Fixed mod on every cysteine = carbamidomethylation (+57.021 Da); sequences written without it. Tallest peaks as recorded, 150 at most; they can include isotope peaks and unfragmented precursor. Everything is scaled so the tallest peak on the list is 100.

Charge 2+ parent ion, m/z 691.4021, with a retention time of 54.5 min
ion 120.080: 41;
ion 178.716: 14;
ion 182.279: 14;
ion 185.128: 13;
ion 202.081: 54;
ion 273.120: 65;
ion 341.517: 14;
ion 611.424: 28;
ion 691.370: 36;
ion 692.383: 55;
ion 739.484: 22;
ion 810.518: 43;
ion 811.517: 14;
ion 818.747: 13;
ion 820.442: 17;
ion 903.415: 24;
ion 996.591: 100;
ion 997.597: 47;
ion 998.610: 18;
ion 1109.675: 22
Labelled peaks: 185.128 is internal AI, 202.081 is b2, 273.120 is b3, 611.424 is y5, 739.484 is y6, 810.518 is y7, 811.517 is y7 isotope, 996.591 is y8, 997.597 is y8 isotope, 1109.675 is y9
ID: NSAIWAQPLILR
Probability correct: 0.99
Matched intensity: 62% | Bond coverage: 6 of 11 | Protein match: SH3 domain-containing protein (eps-8, A0A4V6M3U0) | Position in protein: 136-147 | Taxon: Caenorhabditis elegans

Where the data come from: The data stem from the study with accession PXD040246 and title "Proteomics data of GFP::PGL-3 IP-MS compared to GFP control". The origin of the sample is Caenorhabditis elegans. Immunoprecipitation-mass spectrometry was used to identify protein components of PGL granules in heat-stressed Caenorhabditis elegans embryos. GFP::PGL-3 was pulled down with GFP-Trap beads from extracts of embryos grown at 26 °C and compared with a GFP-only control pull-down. Conditions of this sample: material: embryos; treatment: heat stress (26 °C); extract: GFP-Trap immunoprecipitation. Protein cleavage by trypsin. Spectra from Orbitrap Exploris 480, fragmentation method HCD.